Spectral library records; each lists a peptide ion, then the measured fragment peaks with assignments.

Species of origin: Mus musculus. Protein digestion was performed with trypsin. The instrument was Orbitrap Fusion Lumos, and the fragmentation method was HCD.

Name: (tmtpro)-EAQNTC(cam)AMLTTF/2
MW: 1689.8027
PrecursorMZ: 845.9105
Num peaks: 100
104.053 7 imm(M)
120.081 5 imm(F)
136.076 7
157.097 5
166.086 10 y_1
175.107 9
178.256 22
178.267 15
185.092 10
202.082 5
203.085 6
203.103 18
210.025 3
215.139 8
217.137 7
230.169 7
232.075 4
232.176 3
242.113 3
249.123 4 y_2-H2O
267.134 21 y_2
274.105 4
298.176 4
305.214 10 tag ion
306.145 7
317.180 11
326.143 3
328.169 9
332.160 11
363.116 7 internal C(cam)AM
374.201 32
388.288 8
401.722 7
402.215 6
407.206 6
410.727 8
415.720 41
416.213 6
424.233 15
424.726 64
428.219 4
428.710 6
432.711 4
433.207 3
433.240 9
434.257 21 b_1
437.223 13
437.272 3
441.225 5
441.717 13
450.231 100
450.722 13
451.320 32
459.236 10
481.738 7
482.229 5
485.749 9
486.241 11
494.756 37
495.734 21
504.741 6
505.294 23 b_2
531.253 6
540.258 4
550.386 4
564.404 12
588.303 8
588.804 9
591.690 3
622.562 4
632.348 3
633.353 56 b_3
661.383 7
694.344 9
729.386 4 b_4-H2O
747.397 40 b_4
774.472 4
792.513 8
804.419 4
820.452 4 a_5
830.433 17 b_5-H2O
848.445 29 b_5
856.424 7
856.757 4
895.914 4
910.766 4
911.111 4
917.464 9
980.476 10 a_6
988.508 6
991.453 4 b_6-NH3
1008.471 24 b_6
1051.512 8 a_7
1062.481 5 b_7-NH3
1079.510 68 b_7
1182.559 5 a_8
1210.552 35 b_8
1323.629 6 b_9
1365.172 4
1693.150 5
Confidence: very high

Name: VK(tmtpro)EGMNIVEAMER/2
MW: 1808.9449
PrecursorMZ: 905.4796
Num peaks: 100
100.608 3
100.611 3
104.053 2 imm(M)
112.087 2 imm(R-NH3)
158.092 5 y_1-NH3
175.111 2
175.119 39 y_1
178.256 13
178.266 8
183.645 3
183.756 3
183.765 3
200.139 2
230.170 25
232.177 2
233.181 2
256.128 3
269.125 5
287.135 6 y_2-NH3
300.156 4 internal VEA
303.112 3 internal GMN
304.161 4 y_2
305.215 8 tag ion
309.775 2
323.225 4
325.150 4
332.128 3 internal EAM
388.289 5
418.176 3 y_3-NH3
432.153 2 internal EGMN
432.733 3
435.202 5 y_3
451.318 2
461.305 23
482.266 10 b_6^2
489.214 2 y_4-NH3
489.273 4
506.240 52 y_4
516.298 3
527.229 6
532.380 11 b_2
538.808 5 b_7^2
560.371 2
562.351 2 internal K(tmtpro)E
590.349 3
618.256 2 y_5-NH3
635.282 7 y_5
644.306 3
652.862 2 b_9^2
661.420 8 b_3
717.328 2 y_6-NH3
718.441 4 b_4
734.353 12 y_6
773.486 2
807.401 2
821.485 3 a_5
847.436 9 y_7
849.484 6 b_5
855.946 10 y_12^2
891.483 2
892.496 3
896.474 3 prec-H2O^2
902.461 2
918.487 3
919.481 3
944.452 6 y_8-NH3
961.476 8 y_8
963.527 14 b_6
990.556 2
1018.547 2
1048.614 5 a_7
1076.489 2
1076.611 10 b_7
1092.517 5 y_9
1148.597 2
1149.539 45 y_10
1175.680 5 b_8
1260.572 4 y_11-H2O
1278.580 22 y_11
1279.565 2
1304.719 6 b_9
1350.677 2
1479.717 3
1505.747 4
1506.805 2 b_11
1554.767 3
1562.764 5
1580.792 21
1631.792 2
1632.786 5
1634.803 13
1635.812 19
1649.816 44
1651.831 41
1652.569 3
1652.828 100
1655.838 34
1680.820 4
1681.818 6
1683.835 3
Confidence: very high

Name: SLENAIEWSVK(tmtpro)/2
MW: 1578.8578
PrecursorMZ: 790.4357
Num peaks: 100
102.055 9 imm(E)
104.107 8
110.071 20
120.081 45
155.081 4
158.093 5 internal NA-CO
158.964 5
159.091 5 imm(W)
173.128 30 a_2
175.087 18
175.119 12
177.102 18
178.255 19
178.265 44
182.081 4
186.087 9 internal NA
201.124 32 b_2
205.097 23
210.025 6
216.097 4 internal EN-CO
226.082 10 internal EN-H2O
226.118 10
227.139 5
230.170 17
235.119 6
243.134 9 internal LE
244.093 12 internal EN
259.144 12
262.119 29
283.129 12
297.120 6 internal ENA-H2O
299.172 7 internal NAI
304.166 7
305.214 12 tag ion
307.144 10
312.154 6 b_3-H2O
315.130 17 internal ENA
316.166 8
323.225 6
330.166 10 b_3
339.203 6
357.176 5 internal LEN
360.193 5
361.186 4
364.187 5
365.182 6
366.143 5
367.124 6
381.192 31
383.192 10
388.287 10
399.189 4
406.213 8
409.188 9
426.198 4 b_4-H2O
427.182 5 b_4-NH3
428.215 9 internal LENA
434.257 8
435.238 5
444.209 7 b_4
450.316 4
451.320 100 y_1
452.215 8
470.225 13
480.211 7
480.261 13
492.226 5
496.275 5
497.235 16 b_5-H2O
498.219 21 b_5-NH3
505.295 7
515.247 37 b_5
550.388 43 y_2
565.297 6
583.309 9
603.247 7
605.325 4
630.377 11
634.337 8
637.421 83 y_3
650.418 6
678.412 5
681.850 5
691.360 5
713.345 5
753.352 16
763.379 12
823.501 69 y_4
850.405 12
892.424 11
934.531 25 y_5-H2O
937.438 10
952.542 57 y_5
959.504 4
1039.491 7
1065.632 19 y_6
1121.042 5
1257.213 4
1508.715 5
1581.977 4
Confidence: very high

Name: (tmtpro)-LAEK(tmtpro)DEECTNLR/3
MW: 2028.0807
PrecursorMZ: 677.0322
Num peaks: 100
101.071 13
102.055 19 imm(E)
104.053 12
110.071 4
136.075 5
147.113 34
149.031 3
149.110 5
149.119 5
149.128 9
149.137 13
149.147 30
149.157 16
149.166 11
149.176 6
149.184 4
149.193 4
149.201 3
155.081 4
167.117 3
172.108 4
172.681 3
175.119 4 y_1
178.262 29
182.092 4
183.076 3
200.103 4
200.139 8
210.025 5
213.123 6
218.150 35
229.440 3
230.171 27
232.177 4
240.098 10
245.077 4
254.559 3
258.109 5
261.090 7
284.161 3
288.866 3
300.156 5
305.214 25 tag ion
323.225 19
328.198 19
329.182 23 internal TNL
346.209 10
348.256 4
374.120 4 internal DEE
388.289 9
389.148 7
390.304 8 a_1
418.299 30 b_1
451.320 8
457.242 5
475.251 4
489.337 18 b_2
525.843 22 b_4^2
534.359 6
541.165 3
566.345 4
583.358 55 b_5^2
595.799 4
606.292 6
618.380 13 b_3
619.235 9
633.388 7 internal AEK(tmtpro)
647.379 4
647.879 48 b_6^2
698.403 14
700.364 4
711.900 10
712.401 100 b_7^2
748.412 4 internal AEK(tmtpro)D
763.924 11
777.920 30
828.442 12
842.443 35
850.952 7
864.375 8
906.473 12
928.976 4
935.474 10
936.984 6
937.477 8
937.984 12
941.983 4
979.410 6 y_8
1010.591 5
1011.592 5
1140.621 4
1237.672 5
1267.688 5
1268.682 7
1365.584 5
1373.668 5
1400.718 6
1527.760 4
1529.742 5
1749.596 5
Confidence: very high